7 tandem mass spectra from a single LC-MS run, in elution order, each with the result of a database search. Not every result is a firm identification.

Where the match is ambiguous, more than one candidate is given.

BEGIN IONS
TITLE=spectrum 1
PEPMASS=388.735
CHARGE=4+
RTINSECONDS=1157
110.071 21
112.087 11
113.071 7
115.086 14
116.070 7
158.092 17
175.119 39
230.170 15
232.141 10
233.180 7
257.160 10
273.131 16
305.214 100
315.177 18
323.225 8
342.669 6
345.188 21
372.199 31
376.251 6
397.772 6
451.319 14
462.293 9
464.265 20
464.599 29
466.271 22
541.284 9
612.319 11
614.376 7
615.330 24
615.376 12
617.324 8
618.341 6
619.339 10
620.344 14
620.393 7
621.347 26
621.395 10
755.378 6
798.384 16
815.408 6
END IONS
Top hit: (tmtpro)-K(tmtpro)GEAGRP(ox)GR, 0.90
What each peak is: 112.087 is Imm-R-17, 158.092 is y1-17, 175.119 is y1, 232.141 is y2, 305.214 is tag ion, 315.177 is y6(2+), 345.188 is y3, 397.772 is b2(2+), 462.293 is b3(2+), 541.284 is y5-17, 612.319 is y6-17, 798.384 is y8-17, 815.408 is y8

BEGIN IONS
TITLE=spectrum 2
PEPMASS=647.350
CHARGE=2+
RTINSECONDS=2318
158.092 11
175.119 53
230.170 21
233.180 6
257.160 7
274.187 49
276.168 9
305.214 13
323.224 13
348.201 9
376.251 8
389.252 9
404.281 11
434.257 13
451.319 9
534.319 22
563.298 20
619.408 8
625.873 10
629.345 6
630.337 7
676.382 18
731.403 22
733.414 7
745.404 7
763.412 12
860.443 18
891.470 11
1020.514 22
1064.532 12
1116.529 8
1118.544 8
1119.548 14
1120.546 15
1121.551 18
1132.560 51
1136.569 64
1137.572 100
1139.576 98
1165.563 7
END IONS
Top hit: (tmtpro)-EEISQEVR, 0.99
What each peak is: 158.092 is y1-17, 175.119 is y1, 257.160 is y2-17, 274.187 is y2, 305.214 is tag ion, 434.257 is b1, 563.298 is b2, 676.382 is b3, 731.403 is y6, 745.404 is b4-18, 763.412 is b4, 860.443 is y7, 891.470 is b5, 1020.514 is b6

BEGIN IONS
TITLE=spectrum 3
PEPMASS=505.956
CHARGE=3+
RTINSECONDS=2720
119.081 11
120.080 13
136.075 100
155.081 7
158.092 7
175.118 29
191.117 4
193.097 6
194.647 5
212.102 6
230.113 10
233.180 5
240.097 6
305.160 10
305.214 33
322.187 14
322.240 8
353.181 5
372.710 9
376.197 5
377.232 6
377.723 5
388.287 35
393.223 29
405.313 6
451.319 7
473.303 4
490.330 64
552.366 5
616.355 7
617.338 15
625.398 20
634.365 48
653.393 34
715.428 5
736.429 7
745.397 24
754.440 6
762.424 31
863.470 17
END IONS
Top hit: (tmtpro)-KGYTQQLAFR, 0.55 or K(tmtpro)GYTQQLAFR, 0.45
What each peak is, taking the likeliest candidate: 120.080 is Imm-F, 136.075 is Imm-Y, 158.092 is y1-17, 175.118 is y1, 212.102 is TQ-18 internal, 230.113 is TQ internal, 305.160 is y2-17, 305.214 is tag ion, 322.187 is y2, 376.197 is y3-17, 377.723 is b4(2+), 393.223 is y3, 405.313 is a1, 473.303 is b2-17, 490.330 is b2, 617.338 is y5-17, 625.398 is a3, 634.365 is y5, 653.393 is b3, 736.429 is b4-18, 745.397 is y6-17, 754.440 is b4, 762.424 is y6, 863.470 is y7

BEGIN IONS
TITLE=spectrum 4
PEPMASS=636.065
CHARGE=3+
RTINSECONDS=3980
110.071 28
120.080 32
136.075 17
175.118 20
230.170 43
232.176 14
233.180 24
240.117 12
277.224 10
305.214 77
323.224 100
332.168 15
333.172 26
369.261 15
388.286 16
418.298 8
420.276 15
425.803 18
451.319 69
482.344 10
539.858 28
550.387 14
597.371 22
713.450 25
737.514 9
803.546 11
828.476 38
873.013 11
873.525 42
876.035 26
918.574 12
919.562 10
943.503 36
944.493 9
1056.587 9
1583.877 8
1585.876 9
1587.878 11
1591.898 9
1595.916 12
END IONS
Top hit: (tmtpro)-K(tmtpro)LIN(deam)DYVK(tmtpro), 0.99
What each peak is: 136.075 is Imm-Y, 305.214 is tag ion, 369.261 is b1(2+), 425.803 is b2(2+), 451.319 is y1, 482.344 is b3(2+), 539.858 is b4(2+), 550.387 is y2, 597.371 is b5(2+), 713.450 is y3, 737.514 is b1, 828.476 is y4, 943.503 is y5, 1056.587 is y6

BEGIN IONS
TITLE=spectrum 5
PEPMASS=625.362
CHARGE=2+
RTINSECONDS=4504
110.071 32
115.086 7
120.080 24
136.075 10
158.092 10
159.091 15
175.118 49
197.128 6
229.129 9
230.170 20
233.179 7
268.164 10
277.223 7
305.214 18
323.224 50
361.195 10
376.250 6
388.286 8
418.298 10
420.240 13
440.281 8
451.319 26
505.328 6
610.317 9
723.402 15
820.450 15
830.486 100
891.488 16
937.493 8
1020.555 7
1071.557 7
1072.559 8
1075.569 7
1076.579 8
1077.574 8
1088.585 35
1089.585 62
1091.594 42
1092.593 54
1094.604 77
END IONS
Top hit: (tmtpro)-N(deam)GFPVALAR, 0.98
What each peak is: 120.080 is Imm-F, 158.092 is y1-17, 175.118 is y1, 229.129 is y2-17, 268.164 is PVA internal, 305.214 is tag ion, 420.240 is b1, 820.450 is b5, 830.486 is y8, 891.488 is b6

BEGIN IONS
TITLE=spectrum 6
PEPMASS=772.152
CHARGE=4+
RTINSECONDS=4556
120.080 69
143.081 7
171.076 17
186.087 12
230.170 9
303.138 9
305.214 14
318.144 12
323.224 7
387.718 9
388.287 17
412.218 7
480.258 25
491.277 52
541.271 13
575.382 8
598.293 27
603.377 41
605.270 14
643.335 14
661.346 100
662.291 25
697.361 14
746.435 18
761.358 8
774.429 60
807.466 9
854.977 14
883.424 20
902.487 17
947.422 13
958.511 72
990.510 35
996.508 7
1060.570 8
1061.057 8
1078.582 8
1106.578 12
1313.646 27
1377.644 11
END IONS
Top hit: (tmtpro)-GEP(ox)GLQGFP(ox)GK(tmtpro)P(ox)GFLGEVGP(ox)P(ox)GM(ox)R, 0.40 or something else, 0.60
What each peak is: 120.080 is Imm-F, 143.081 is P(ox)G-28 internal, 171.076 is P(ox)G internal, 186.087 is QG internal, 303.138 is y5(2+), 305.214 is tag ion, 318.144 is GFP(ox) internal, 412.218 is P(ox)GLQ internal, 491.277 is b2, 541.271 is y5-64, 598.293 is y6-64, 603.377 is P(ox)GK(tmtpro) internal, 605.270 is y5, 643.335 is b4-18, 661.346 is b4, 662.291 is y6, 697.361 is y7-64, 746.435 is a5, 761.358 is y7, 774.429 is b5, 854.977 is b11(2+), 883.424 is y9-64, 902.487 is b6, 947.422 is y9, 958.511 is y16-64(2+), 990.510 is y16(2+), 996.508 is y10-64, 1078.582 is a8, 1106.578 is b8, 1313.646 is y13-64, 1377.644 is y13

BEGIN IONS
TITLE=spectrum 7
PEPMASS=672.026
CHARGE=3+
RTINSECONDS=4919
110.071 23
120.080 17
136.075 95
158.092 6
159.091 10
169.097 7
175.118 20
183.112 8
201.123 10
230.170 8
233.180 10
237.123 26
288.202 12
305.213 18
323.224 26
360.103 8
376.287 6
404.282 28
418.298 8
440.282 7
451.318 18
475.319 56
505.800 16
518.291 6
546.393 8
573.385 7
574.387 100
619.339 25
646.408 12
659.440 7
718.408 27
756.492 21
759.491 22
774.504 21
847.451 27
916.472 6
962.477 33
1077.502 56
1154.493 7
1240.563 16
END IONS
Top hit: (tmtpro)-VAVVTYN(deam)N(deam)EVTTEIR, 0.99
What each peak is: 136.075 is Imm-Y, 158.092 is y1-17, 175.118 is y1, 183.112 is VT-18 internal, 201.123 is VT internal, 288.202 is y2, 305.213 is tag ion, 360.103 is N(deam)N(deam)E internal, 376.287 is a1, 404.282 is b1, 475.319 is b2, 518.291 is y4, 546.393 is a3, 574.387 is b3, 619.339 is y5, 718.408 is y6, 756.492 is b5-18, 774.504 is b5, 847.451 is y7, 962.477 is y8, 1077.502 is y9, 1240.563 is y10

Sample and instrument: The sample was sourced from Homo sapiens. Proteins were subjected to digestion with trypsin. Tandem mass spectra were obtained on Orbitrap Exploris 480 by means of HCD fragmentation.